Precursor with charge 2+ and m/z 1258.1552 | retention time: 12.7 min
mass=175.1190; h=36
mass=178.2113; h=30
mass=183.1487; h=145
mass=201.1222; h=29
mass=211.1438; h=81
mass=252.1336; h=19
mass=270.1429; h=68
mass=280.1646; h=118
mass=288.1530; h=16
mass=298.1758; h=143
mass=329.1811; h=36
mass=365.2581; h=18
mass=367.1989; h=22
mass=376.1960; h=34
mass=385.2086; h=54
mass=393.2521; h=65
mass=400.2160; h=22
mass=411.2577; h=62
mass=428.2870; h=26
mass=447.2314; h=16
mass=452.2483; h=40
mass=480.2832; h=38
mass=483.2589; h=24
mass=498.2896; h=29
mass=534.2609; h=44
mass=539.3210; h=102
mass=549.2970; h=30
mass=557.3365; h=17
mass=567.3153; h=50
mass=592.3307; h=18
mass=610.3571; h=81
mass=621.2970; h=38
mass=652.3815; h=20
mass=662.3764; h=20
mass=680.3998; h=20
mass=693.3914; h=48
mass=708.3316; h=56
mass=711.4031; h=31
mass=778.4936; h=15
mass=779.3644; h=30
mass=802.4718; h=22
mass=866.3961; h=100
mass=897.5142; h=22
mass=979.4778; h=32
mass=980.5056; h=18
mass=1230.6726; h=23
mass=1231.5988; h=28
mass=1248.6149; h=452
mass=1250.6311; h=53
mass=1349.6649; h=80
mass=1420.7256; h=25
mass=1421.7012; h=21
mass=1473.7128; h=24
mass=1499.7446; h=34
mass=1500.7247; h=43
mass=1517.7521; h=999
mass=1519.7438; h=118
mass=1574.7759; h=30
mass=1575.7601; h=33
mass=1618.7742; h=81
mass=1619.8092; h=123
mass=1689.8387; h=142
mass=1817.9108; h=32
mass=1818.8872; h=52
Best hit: SSLPISLQATPATPATLSASSSAGGSR (secure, 99%)
PTMs: none
Calculated mass: 2514.2926 Da
Share of listed intensity explained: 79%
Precursor neutral mass: 2514.296 Da
Fragment matches:
mass=175.1190; h=36; ann=y1
mass=178.2113; h=30; ann=?
mass=183.1487; h=145; ann=int(LP-CO)
mass=201.1222; h=29; ann=int(SL)
mass=211.1438; h=81; ann=int(LP)
mass=252.1336; h=19; ann=?
mass=270.1429; h=68; ann=b3-H2O
mass=280.1646; h=118; ann=int(SLP-H2O)
mass=288.1530; h=16; ann=b3
mass=298.1758; h=143; ann=int(SLP)
mass=329.1811; h=36; ann=int(SLQ)
mass=365.2581; h=18; ann=?
mass=367.1989; h=22; ann=b4-H2O
mass=376.1960; h=34; ann=y4
mass=385.2086; h=54; ann=b4
mass=393.2521; h=65; ann=?
mass=400.2160; h=22; ann=int(SLQA)
mass=411.2577; h=62; ann=int(SLPI)
mass=428.2870; h=26; ann=?
mass=447.2314; h=16; ann=y5
mass=452.2483; h=40; ann=?
mass=480.2832; h=38; ann=b5-H2O
mass=483.2589; h=24; ann=?
mass=498.2896; h=29; ann=b5
mass=534.2609; h=44; ann=y6
mass=539.3210; h=102; ann=int(PISLQ)
mass=549.2970; h=30; ann=?
mass=557.3365; h=17; ann=?
mass=567.3153; h=50; ann=b6-H2O
mass=592.3307; h=18; ann=?
mass=610.3571; h=81; ann=int(PISLQA)
mass=621.2970; h=38; ann=y7
mass=652.3815; h=20; ann=?
mass=662.3764; h=20; ann=?
mass=680.3998; h=20; ann=b7-H2O
mass=693.3914; h=48; ann=?
mass=708.3316; h=56; ann=y8
mass=711.4031; h=31; ann=?
mass=778.4936; h=15; ann=?
mass=779.3644; h=30; ann=y9
mass=802.4718; h=22; ann=?
mass=866.3961; h=100; ann=y10
mass=897.5142; h=22; ann=b9
mass=979.4778; h=32; ann=y11
mass=980.5056; h=18; ann=?
mass=1230.6726; h=23; ann=?
mass=1231.5988; h=28; ann=y14-NH3
mass=1248.6149; h=452; ann=y14
mass=1250.6311; h=53; ann=?
mass=1349.6649; h=80; ann=y15
mass=1420.7256; h=25; ann=y16
mass=1421.7012; h=21; ann=?
mass=1473.7128; h=24; ann=?
mass=1499.7446; h=34; ann=y17-H2O
mass=1500.7247; h=43; ann=y17-NH3
mass=1517.7521; h=999; ann=y17
mass=1519.7438; h=118; ann=?
mass=1574.7759; h=30; ann=?
mass=1575.7601; h=33; ann=?
mass=1618.7742; h=81; ann=y18
mass=1619.8092; h=123; ann=?
mass=1689.8387; h=142; ann=y19
mass=1817.9108; h=32; ann=y20
mass=1818.8872; h=52; ann=?

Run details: Cell lysates digested, peptides fractionated into many fractions (possibly stable isotope labelled), analysed by LC-MS/MS on an Orbitrap Fusion Lumos; reanalysed with MaxQuant. The sample: material: cells. Proteolysis was carried out with trypsin. The spectra were recorded on Orbitrap Fusion Lumos.